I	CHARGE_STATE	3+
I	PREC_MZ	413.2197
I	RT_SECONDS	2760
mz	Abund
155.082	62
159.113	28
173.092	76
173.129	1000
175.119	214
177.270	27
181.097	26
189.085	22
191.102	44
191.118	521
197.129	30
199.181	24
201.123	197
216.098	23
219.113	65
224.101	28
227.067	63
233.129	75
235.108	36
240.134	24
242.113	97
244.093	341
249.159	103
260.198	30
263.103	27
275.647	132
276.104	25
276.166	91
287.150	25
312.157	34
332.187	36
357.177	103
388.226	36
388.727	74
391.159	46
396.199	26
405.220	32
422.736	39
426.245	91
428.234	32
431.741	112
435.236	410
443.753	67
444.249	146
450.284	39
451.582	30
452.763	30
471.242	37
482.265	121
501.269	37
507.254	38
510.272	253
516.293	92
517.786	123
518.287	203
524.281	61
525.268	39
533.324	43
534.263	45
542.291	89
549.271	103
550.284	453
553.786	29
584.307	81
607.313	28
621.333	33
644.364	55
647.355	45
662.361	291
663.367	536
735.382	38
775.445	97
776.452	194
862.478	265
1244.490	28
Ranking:
* AFDQIIHHTR (high)
PTMs: none | Matched intensity: 36% | Bonds covered: 7 of 9 | Taxon: Aquifex aeolicus | Stretches of unproven order: A1-F2
Identified fragments: y5 = 663.367, a2 = 191.118, y4 = 550.284, y8 2+ = 510.272, y1 = 175.119, y6 = 776.452, y7-NH3 2+ = 444.249, y4 2+ = 275.647, int(DQI) = 357.177, y2 = 276.166, y6 2+ = 388.727, y7-H2O 2+ = 443.753, b2 = 219.113, int(FDQ) = 391.159, y8-H2O 2+ = 501.269, y5 2+ = 332.187, y7 2+ = 452.763, y3-NH3 = 396.199

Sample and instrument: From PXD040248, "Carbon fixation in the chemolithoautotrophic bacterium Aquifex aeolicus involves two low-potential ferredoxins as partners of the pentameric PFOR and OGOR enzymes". Source species: Aquifex aeolicus. Sample conditions: strain: VF5; material: cells; medium: SME mineral medium with H2/CO2 and thiosulfate; time: late exponential phase; extract: soluble fraction. Proteins were subjected to digestion with trypsin. MS instrument: Q Exactive | fragmentation: HCD.